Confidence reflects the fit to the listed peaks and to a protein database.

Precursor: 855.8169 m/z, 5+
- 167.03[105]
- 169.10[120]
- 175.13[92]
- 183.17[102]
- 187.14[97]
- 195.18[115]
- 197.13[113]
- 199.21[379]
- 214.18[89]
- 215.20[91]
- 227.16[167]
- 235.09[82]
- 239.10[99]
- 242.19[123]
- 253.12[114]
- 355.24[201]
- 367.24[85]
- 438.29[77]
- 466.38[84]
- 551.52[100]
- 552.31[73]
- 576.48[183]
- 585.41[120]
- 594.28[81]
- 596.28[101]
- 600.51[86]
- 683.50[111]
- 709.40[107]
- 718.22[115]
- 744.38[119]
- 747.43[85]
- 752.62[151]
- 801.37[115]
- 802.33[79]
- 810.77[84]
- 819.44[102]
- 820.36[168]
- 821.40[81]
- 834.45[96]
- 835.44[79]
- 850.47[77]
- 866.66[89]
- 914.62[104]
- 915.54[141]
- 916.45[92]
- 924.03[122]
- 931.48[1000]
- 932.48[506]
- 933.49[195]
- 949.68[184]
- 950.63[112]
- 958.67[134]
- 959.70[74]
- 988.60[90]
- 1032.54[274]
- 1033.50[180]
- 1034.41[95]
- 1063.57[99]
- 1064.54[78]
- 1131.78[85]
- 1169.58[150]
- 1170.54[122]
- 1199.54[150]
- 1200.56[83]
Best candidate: LLQLTLEHDPHDSLGHGPVSDPSPLSS[Phospho]PVHTPSGQAASSAR (confidence 75%) or LLQLTLEHDPHDSLGHGPVSDPSPLS[Phospho]SPVHTPSGQAASSAR (confidence 15%) or LLQLTLEHDPHDSLGHGPVSDPS[Phospho]PLSSPVHTPSGQAASSAR (confidence 5%)
Neutral mass: 4274.048 Da
Peak identities, assuming the first: 931.48 = y10, 932.48 = y10 M+1, 199.21 = a2, 1032.54 = y11, 355.24 = b3, 1033.50 = y11 M+1, 227.16 = b2, 1169.58 = y12, 915.54 = y18++ or b26+++, 958.67 = y20-H3PO4++, 1170.54 = y12 M+1, 585.41 = y12++, 683.50 = y14++, 1063.57 = b9, 834.45 = y9, 175.13 = y1, 747.43 = y8, 1131.78 = b21++, 1064.54 = b9 M+1

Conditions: Taxonomy: Mus musculus. Spectrometer: Orbitrap Fusion Lumos. Expect fragment mass errors of up to 0.5 m/z.